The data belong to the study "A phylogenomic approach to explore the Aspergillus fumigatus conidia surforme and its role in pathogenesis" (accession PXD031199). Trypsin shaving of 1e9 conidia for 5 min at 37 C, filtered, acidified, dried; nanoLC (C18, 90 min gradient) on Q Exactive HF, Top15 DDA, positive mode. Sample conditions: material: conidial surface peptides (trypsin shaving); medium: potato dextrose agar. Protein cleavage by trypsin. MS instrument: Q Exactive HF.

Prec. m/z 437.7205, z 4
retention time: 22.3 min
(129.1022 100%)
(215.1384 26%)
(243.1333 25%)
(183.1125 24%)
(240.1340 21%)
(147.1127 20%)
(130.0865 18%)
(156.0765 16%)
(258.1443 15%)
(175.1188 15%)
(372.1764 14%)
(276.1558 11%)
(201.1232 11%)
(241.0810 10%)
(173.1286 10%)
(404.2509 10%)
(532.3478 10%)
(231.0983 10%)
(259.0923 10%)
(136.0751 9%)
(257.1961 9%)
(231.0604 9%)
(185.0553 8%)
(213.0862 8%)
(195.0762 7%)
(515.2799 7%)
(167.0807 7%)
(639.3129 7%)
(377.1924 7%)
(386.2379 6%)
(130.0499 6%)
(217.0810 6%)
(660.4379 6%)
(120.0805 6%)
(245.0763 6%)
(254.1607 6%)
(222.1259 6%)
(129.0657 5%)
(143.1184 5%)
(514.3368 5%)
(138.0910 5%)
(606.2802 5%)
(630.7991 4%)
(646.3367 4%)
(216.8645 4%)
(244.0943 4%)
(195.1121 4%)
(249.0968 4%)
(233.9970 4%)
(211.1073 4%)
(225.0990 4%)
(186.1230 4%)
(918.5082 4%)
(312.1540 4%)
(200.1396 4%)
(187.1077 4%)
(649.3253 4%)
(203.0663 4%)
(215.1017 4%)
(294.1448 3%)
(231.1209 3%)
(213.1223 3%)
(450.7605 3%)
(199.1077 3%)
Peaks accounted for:
- 129.1022: y1-H2O
- 130.0865: y1-NH3
- 147.1127: y1
- 215.1384: a2
- 243.1333: b2
- 258.1443: y2-H2O
- 276.1558: y2
- 372.1764: b3
- 386.2379: y3-H2O
- 404.2509: y3
- 450.7605: y7-H2O++
- 514.3368: y4-H2O
- 515.2799: y8-H2O++
- 532.3478: y4
- 630.7991: y10-NH3++
- 639.3129: y10++
- 660.4379: y5
Candidates, best first: {"IEEVDDEEEKKKEK": "almost certain, 99%"}
Mods: none
Chemical formula: C73H122N18O31
Calculated mass: 1746.8523 Da
Mass error: +0.3 ppm
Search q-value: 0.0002
Protein match: Heat shock protein 90 (ALT_6324, A0AAN4PLP3)
Location: 237-250
Residues whose order the peaks leave open: I1-E2, D5-E9